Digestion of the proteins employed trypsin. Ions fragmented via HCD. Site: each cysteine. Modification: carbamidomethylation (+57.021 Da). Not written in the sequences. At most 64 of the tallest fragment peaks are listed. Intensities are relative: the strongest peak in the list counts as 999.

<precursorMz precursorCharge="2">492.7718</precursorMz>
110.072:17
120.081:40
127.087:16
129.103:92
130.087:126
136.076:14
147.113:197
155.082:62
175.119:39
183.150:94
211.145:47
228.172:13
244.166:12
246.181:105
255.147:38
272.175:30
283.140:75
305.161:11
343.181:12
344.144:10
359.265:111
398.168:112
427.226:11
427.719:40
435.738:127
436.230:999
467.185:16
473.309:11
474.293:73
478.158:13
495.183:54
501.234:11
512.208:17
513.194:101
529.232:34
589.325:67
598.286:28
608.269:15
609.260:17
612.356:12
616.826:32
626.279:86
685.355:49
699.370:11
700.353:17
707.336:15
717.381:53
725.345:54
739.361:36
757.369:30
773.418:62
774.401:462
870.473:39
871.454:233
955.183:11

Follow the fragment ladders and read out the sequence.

The precursor ion at m/z 492.7718 carries charge 2+, so its neutral mass is 983.529 Da.

Start at 19.018 (water plus a proton) and follow the y series from the C-terminus:
y1 147.113: +128.095 = K
y2 246.181: +99.068 = V
y3 359.265: +113.084 = L/I
y4 474.293: +115.028 = a mass that would fit D
y5 589.325: +115.032 = D
y6 717.381: +128.056 = Q
y7 774.401: +57.020 = G
y8 871.454: +97.053 = P
Difference between MH+ and the last y ion: 113.08 = L/I

b series from the N-terminal end, starting value H+ (1.007):
b2 211.145: +210.138 = perhaps L/I + P (order unknown)
b? 626.279: +415.134 = a stretch that the mass alone does not identify
b? 739.361: +113.082 = L/I
(MH+ - H2O) less the final b ion: 227.16 = perhaps K + V (order unknown)

Sequence with mass gaps: LPGQD[115.028 Da]LVK. L = Leu or Ile.

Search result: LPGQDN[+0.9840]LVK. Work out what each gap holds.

The gap of 115.028 is N[+0.9840], calculated 115.027.
Total: 983.529 Da calculated, 983.529 Da from the precursor.

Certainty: very strong, 99%
Peak identities: 127.09 is int(PG-CO) | 129.10 is y1-H2O | 130.09 is y1-NH3 | 147.11 is y1 | 155.08 is int(PG) | 183.15 is a2 | 211.15 is b2 | 228.17 is y2-H2O | 246.18 is y2 | 283.14 is int(PGQ) | 344.14 is int(DN[+0.9840]L) | 359.27 is y3 | 398.17 is int(PGQD) | 427.23 is y8-H2O 2+ | 427.72 is y8-NH3 2+ | 436.23 is y8 2+ | 474.29 is y4 | 513.19 is int(PGQDN[+0.9840]) | 589.33 is y5 | 598.29 is a6 | 608.27 is b6-H2O | 626.28 is b6 | 699.37 is y6-H2O | 700.35 is y6-NH3 | 717.38 is y6 | 739.36 is b7 | 757.37 is y7-NH3 | 774.40 is y7 | 871.45 is y8